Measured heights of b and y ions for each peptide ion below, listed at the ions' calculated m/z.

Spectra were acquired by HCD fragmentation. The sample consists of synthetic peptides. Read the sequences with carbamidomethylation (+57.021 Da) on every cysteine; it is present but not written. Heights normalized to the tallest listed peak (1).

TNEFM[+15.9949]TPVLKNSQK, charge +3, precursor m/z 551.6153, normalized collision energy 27
• 147.1128=0.067 "y1"
• 216.0979=0.517 "b2"
• 302.6743=0.033 "y5(2+)"
• 345.1405=0.133 "b3"
• 457.2769=0.233 "y8(2+)"
• 476.2463=0.050 "y4"
• 507.8008=0.217 "y9(2+)"
• 581.3184=0.533 "y10(2+)"
• 604.3413=0.100 "y5"
• 654.8527=0.750 "y11(2+)"
• 717.4254=0.100 "y6"
• 719.3740=1.000 "y12(2+)"
• 776.3954=0.300 "y13(2+)"
• 816.4938=0.033 "y7"
• 913.5466=0.233 "y8"
• 1014.5942=0.083 "y9"

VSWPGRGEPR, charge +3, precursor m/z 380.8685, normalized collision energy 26
• 175.1190=0.020 "y1"
• 187.1077=0.060 "b2"
• 272.1717=0.270 "y2"
• 336.1828=0.010 "y6(2+)"
• 384.7092=0.390 "y7(2+)"
• 477.7488=0.430 "y8(2+)"
• 521.2649=1.000 "y9(2+)"

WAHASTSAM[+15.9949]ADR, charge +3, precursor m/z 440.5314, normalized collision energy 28
• 175.1190=0.260 "y1"
• 254.6128=0.220 "y4(2+)"
• 277.1295=0.020 "b5(2+)"
• 327.6534=0.020 "b6(2+)"
• 333.6474=0.060 "y6(2+)"
• 361.1830=1.000 "y3"
• 371.1694=0.070 "b7(2+)"
• 384.1713=0.020 "y7(2+)"
• 395.1826=0.130 "b3"
• 406.6879=0.030 "b8(2+)"
• 466.2197=0.110 "b4"
• 480.2056=0.010 "b9(2+)"
• 508.2184=0.740 "y4"
• 531.7353=0.030 "y10(2+)"
• 553.2518=0.060 "b5"
• 567.2538=0.020 "y11(2+)"
• 579.2555=0.240 "y5"
• 654.2994=0.060 "b6"
• 666.2875=0.080 "y6"
• 741.3315=0.090 "b7"
• 767.3352=0.020 "y7"
• 812.3686=0.090 "b8"
• 854.3672=0.010 "y8"
• 925.4044=0.010 "y9"

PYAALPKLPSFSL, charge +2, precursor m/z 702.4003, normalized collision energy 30
• 132.1019=0.060 "y1"
• 219.1339=0.300 "y2"
• 261.1234=0.630 "b2"
• 332.1605=0.810 "b3"
• 366.2024=0.060 "y3"
• 403.1976=0.920 "b4"
• 516.2817=0.420 "b5"
• 519.8027=0.010 "b10(2+)"
• 550.2871=0.570 "y5"
• 593.3370=0.020 "b11(2+)"
• 613.3344=0.020 "b6"
• 636.8530=0.020 "b12(2+)"
• 663.3712=0.140 "y6"
• 741.4294=0.030 "b7"
• 791.4662=0.040 "y7"
• 854.5134=0.140 "b8"
• 888.5189=1.000 "y8"
• 1001.6030=0.180 "y9"
• 1038.5983=0.040 "b10"
• 1072.6401=0.130 "y10"
• 1143.6772=0.290 "y11"
• 1185.6666=0.060 "b11"
• 1272.6987=0.020 "b12"
• 1306.7406=0.080 "y12"

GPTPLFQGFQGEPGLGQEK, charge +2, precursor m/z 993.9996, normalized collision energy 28
• 147.1128=0.040 "y1"
• 155.0815=0.070 "b2"
• 256.1292=0.110 "b3"
• 276.1554=0.060 "y2"
• 353.1819=0.020 "b4"
• 404.2140=0.030 "y3"
• 461.2354=0.250 "y4"
• 466.2660=0.100 "b5"
• 574.3195=0.040 "y5"
• 613.3344=0.130 "b6"
• 631.3409=0.040 "y6"
• 687.8361=0.010 "y13(2+)"
• 728.3937=1.000 "y7"
• 741.3930=0.160 "b7"
• 761.3702=0.060 "y14(2+)"
• 798.4145=0.030 "b8"
• 857.4363=0.090 "y8"
• 866.4387=0.990 "y16(2+)"
• 914.4578=0.270 "y9"
• 916.9625=0.050 "y17(2+)"
• 945.4828=0.040 "b9"
• 965.4889=0.010 "y18(2+)"
• 1042.5164=0.110 "y10"
• 1073.5415=0.060 "b10"
• 1130.5629=0.020 "b11"
• 1189.5848=0.070 "y11"
• 1246.6062=0.330 "y12"
• 1259.6055=0.150 "b12"
• 1356.6583=0.020 "b13"
• 1374.6648=0.130 "y13"
• 1521.7333=0.080 "y14"
• 1526.7638=0.020 "b15"
• 1731.8701=0.020 "y16"

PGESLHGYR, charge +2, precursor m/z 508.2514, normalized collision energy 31
• 155.0815=0.570 "b2"
• 175.1190=0.620 "y1"
• 284.1241=0.430 "b3"
• 366.6930=0.150 "y6(2+)"
• 371.1561=0.240 "b4"
• 395.2037=0.570 "y3"
• 459.7250=0.540 "y8(2+)"
• 484.2402=0.170 "b5"
• 532.2626=0.760 "y4"
• 621.2991=0.220 "b6"
• 645.3467=0.230 "y5"
• 732.3787=0.670 "y6"
• 841.3839=0.120 "b8"
• 861.4213=0.320 "y7"
• 918.4428=1.000 "y8"

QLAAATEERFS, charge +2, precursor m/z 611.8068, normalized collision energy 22
• 106.0499=0.030 "y1"
• 242.1499=0.810 "b2"
• 253.1183=0.110 "y2"
• 313.1870=0.420 "b3"
• 384.2242=0.240 "b4"
• 384.6798=0.030 "y6(2+)"
• 409.2194=0.130 "y3"
• 420.1983=0.040 "y7(2+)"
• 455.2613=0.160 "b5"
• 455.7169=0.110 "y8(2+)"
• 485.7513=0.060 "b9(2+)"
• 491.2354=0.120 "y9(2+)"
• 538.2620=0.280 "y4"
• 547.7775=0.030 "y10(2+)"
• 556.3090=0.040 "b6"
• 559.2855=0.180 "b10(2+)"
• 667.3046=0.390 "y5"
• 685.3515=0.030 "b7"
• 768.3522=1.000 "y6"
• 814.3941=0.010 "b8"
• 839.3893=0.780 "y7"
• 910.4265=0.500 "y8"
• 970.4952=0.030 "b9"
• 981.4636=0.880 "y9"
• 1094.5476=0.030 "y10"

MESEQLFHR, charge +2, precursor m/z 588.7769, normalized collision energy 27
• 175.1190=0.300 "y1"
• 261.0904=0.700 "b2"
• 312.1779=0.340 "y2"
• 348.1224=0.140 "b3"
• 350.6981=0.030 "y5(2+)"
• 415.2194=0.040 "y6(2+)"
• 458.7354=0.710 "y7(2+)"
• 459.2463=0.710 "y3"
• 477.1650=0.060 "b4"
• 523.2567=0.330 "y8(2+)"
• 572.3303=0.360 "y4"
• 605.2236=0.070 "b5"
• 700.3889=0.350 "y5"
• 718.3076=0.050 "b6"
• 829.4315=0.190 "y6"
• 865.3760=0.030 "b7"
• 916.4636=1.000 "y7"
• 1002.4349=0.070 "b8"
• 1045.5061=0.210 "y8"

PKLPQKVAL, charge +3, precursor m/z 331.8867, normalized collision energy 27
• 132.1019=1.000 "y1"
• 203.1390=0.260 "y2"
• 218.6496=0.030 "b4(2+)"
• 226.1550=0.730 "b2"
• 328.2105=0.170 "y6(2+)"
• 339.2391=0.820 "b3"
• 346.7263=0.160 "b6(2+)"
• 396.2605=0.310 "b7(2+)"
• 430.3024=0.400 "y4"
• 431.7791=0.250 "b8(2+)"
• 448.8000=0.080 "y8(2+)"
• 558.3610=0.090 "y5"
• 564.3504=0.130 "b5"
• 655.4138=0.310 "y6"
• 692.4454=0.080 "b6"
• 768.4978=0.040 "y7"